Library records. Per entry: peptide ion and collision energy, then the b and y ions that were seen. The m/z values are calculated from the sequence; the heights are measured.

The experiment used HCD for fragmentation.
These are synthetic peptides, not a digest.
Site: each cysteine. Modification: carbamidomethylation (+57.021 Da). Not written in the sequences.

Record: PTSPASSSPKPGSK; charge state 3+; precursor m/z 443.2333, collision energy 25
```
1. 147.113,45 y1
2. 199.108,222 b2
3. 286.140,70 b3
4. 307.187,95 y6^2+
5. 350.703,80 y7^2+
6. 388.219,131 y4
7. 394.219,33 y8^2+
8. 437.735,60 y9^2+
9. 454.230,64 b5
10. 473.254,44 y10^2+
11. 521.780,819 y11^2+
12. 547.777,53 b12^2+
13. 565.296,1000 y12^2+
14. 613.367,245 y6
15. 615.820,640 y13^2+
16. 628.294,46 b7
17. 700.399,66 y7
18. 787.431,78 y8
19. 874.463,113 y9
20. 945.500,45 y10
```

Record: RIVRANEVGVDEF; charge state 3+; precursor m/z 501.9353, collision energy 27
```
1. 166.086,495 y1
2. 295.129,14 y2
3. 355.725,4 b6^2+
4. 369.261,1 b3
5. 410.156,6 y3
6. 420.246,45 b7^2+
7. 469.780,60 b8^2+
8. 498.291,217 b9^2+
9. 547.825,304 b10^2+
10. 605.339,925 b11^2+
11. 669.860,1000 b12^2+
12. 995.574,2 b9
```

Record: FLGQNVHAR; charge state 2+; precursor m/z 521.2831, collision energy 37
```
1. 175.119,128 y1
2. 246.156,108 y2
3. 261.160,123 b2
4. 298.667,14 y5^2+
5. 318.181,20 b3
6. 362.696,14 y6^2+
7. 383.215,210 y3
8. 391.207,85 y7^2+
9. 447.749,47 y8^2+
10. 482.283,113 y4
11. 596.326,262 y5
12. 659.351,4 b6
13. 724.385,90 y6
14. 781.406,1000 y7
15. 894.490,97 y8
```

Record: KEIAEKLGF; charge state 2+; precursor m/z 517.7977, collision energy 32
```
1. 166.086,486 y1
2. 223.108,612 y2
3. 258.145,438 b2
4. 332.687,22 y6^2+
5. 336.192,132 y3
6. 371.229,383 b3
7. 389.229,125 y7^2+
8. 406.747,160 b7^2+
9. 435.258,131 b8^2+
10. 442.266,660 b4
11. 464.287,476 y4
12. 571.309,380 b5
13. 593.329,332 y5
14. 664.366,778 y6
15. 699.404,360 b6
16. 777.451,1000 y7
17. 812.488,200 b7
18. 869.509,54 b8
19. 906.493,643 y8
```

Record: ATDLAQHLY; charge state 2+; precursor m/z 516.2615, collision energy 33
```
1. 173.092,602 b2
2. 182.081,167 y1
3. 288.119,652 b3
4. 295.165,117 y2
5. 316.164,15 y5^2+
6. 372.706,38 y6^2+
7. 401.203,95 b4
8. 432.224,1000 y3
9. 472.240,44 b5
10. 480.743,20 y8^2+
11. 560.283,217 y4
12. 600.299,15 b6
13. 631.320,773 y5
14. 737.358,62 b7
15. 744.404,405 y6
16. 850.442,27 b8
17. 859.431,693 y7
18. 960.479,75 y8
```

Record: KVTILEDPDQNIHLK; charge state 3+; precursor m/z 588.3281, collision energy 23
```
1. 228.171,68 b2
2. 260.197,90 y2
3. 312.695,10 y5^2+
4. 329.218,30 b3
5. 342.718,11 b6^2+
6. 376.724,79 y6^2+
7. 397.256,84 y3
8. 400.232,13 b7^2+
9. 442.302,77 b4
10. 448.758,9 b8^2+
11. 482.764,1000 y8^2+
12. 510.340,30 y4
13. 540.278,121 y9^2+
14. 555.386,88 b5
15. 570.301,26 b10^2+
16. 604.799,45 y10^2+
17. 624.383,83 y5
18. 627.322,31 b11^2+
19. 661.341,125 y11^2+
20. 683.864,10 b12^2+
21. 684.429,78 b6
22. 717.883,49 y12^2+
23. 768.407,275 y13^2+
24. 799.456,503 b7
25. 808.936,68 b14^2+
26. 817.941,166 y14^2+
27. 867.468,54 y7
28. 964.521,109 y8
29. 1011.536,53 b9
30. 1079.548,36 y9
31. 1139.594,15 b10
32. 1208.591,19 y10
33. 1253.637,9 b11
34. 1321.675,12 y11
```

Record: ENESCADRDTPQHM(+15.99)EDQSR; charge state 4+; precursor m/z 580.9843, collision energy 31
```
1. 244.093,99 b2
2. 381.833,55 y9^3+
3. 390.210,91 y3
4. 391.161,34 y6^2+
5. 459.690,159 y7^2+
6. 505.237,55 y4
7. 505.892,130 y12^3+
8. 544.234,203 y13^3+
9. 563.219,182 b14^3+
10. 567.913,460 y14^3+
11. 572.246,379 y9^2+
12. 621.257,682 y15^3+
13. 622.770,165 y10^2+
14. 634.279,101 y5
15. 650.267,1000 y16^3+
16. 687.262,304 b17^3+
17. 693.281,527 y17^3+
18. 731.296,134 y18^3+
19. 781.315,104 y6
20. 918.373,76 y7
21. 931.381,38 y15^2+
```

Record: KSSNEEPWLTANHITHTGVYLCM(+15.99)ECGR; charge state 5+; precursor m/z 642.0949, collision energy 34
```
1. 175.119,507 y1
2. 216.134,69 b2
3. 232.140,345 y2
4. 334.628,83 y5^2+
5. 392.171,884 y3
6. 414.643,178 y6^2+
7. 417.209,81 b4
8. 479.717,56 b8^2+
9. 521.214,1000 y4
10. 546.252,392 b5
11. 649.650,75 b17^3+
12. 668.249,548 y5
13. 668.657,399 b18^3+
14. 675.294,767 b6
15. 701.680,491 b19^3+
16. 756.034,165 b20^3+
17. 772.347,253 b7
18. 804.394,99 b14^2+
19. 828.280,350 y6
20. 941.364,128 y7
21. 958.427,327 b8
22. 1052.016,141 b19^2+
```